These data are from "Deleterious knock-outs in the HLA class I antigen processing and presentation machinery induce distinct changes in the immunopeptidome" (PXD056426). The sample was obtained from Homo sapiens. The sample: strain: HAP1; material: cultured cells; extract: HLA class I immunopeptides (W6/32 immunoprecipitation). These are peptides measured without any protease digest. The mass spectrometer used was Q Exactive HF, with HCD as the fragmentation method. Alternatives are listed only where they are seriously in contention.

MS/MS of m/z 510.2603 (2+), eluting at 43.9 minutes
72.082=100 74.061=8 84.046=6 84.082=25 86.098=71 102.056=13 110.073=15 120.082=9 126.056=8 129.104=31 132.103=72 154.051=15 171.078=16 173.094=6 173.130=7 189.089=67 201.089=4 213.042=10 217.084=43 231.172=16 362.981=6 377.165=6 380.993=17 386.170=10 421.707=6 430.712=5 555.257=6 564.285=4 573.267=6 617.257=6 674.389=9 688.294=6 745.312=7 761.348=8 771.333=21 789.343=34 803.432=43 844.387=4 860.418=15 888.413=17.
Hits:
1. SEEDRATVL [very high]
Modified residues: none | Elemental formula: C41H70N12O18 | Theoretical neutral mass: 1018.4931 Da | Protein match: DNA-directed RNA polymerase, mitochondrial (POLRMT, O00411) | Species: Homo sapiens
Peak annotations:
72.082=100(immonium V) 74.061=8(immonium T) 84.046=6(immonium E-H2O) 84.082=25(unknown) 86.098=71(immonium L/I) 102.056=13(immonium E) 110.073=15(unknown) 120.082=9(unknown) 126.056=8(unknown) 129.104=31(unknown) 132.103=72(y1) 154.051=15(unknown) 171.078=16(unknown) 173.094=6(int AT) 173.130=7(unknown) 189.089=67(a2) 201.089=4(unknown) 213.042=10(unknown) 217.084=43(b2) 231.172=16(y2) 362.981=6(unknown) 377.165=6(unknown) 380.993=17(unknown) 386.170=10(b7-H2O^2) 421.707=6(unknown) 430.712=5(unknown) 555.257=6(unknown) 564.285=4(unknown) 573.267=6(unknown) 617.257=6(b5) 674.389=9(y6) 688.294=6(b6) 745.312=7(unknown) 761.348=8(a7) 771.333=21(b7-H2O) 789.343=34(b7) 803.432=43(y7) 844.387=4(unknown) 860.418=15(a8) 888.413=17(b8).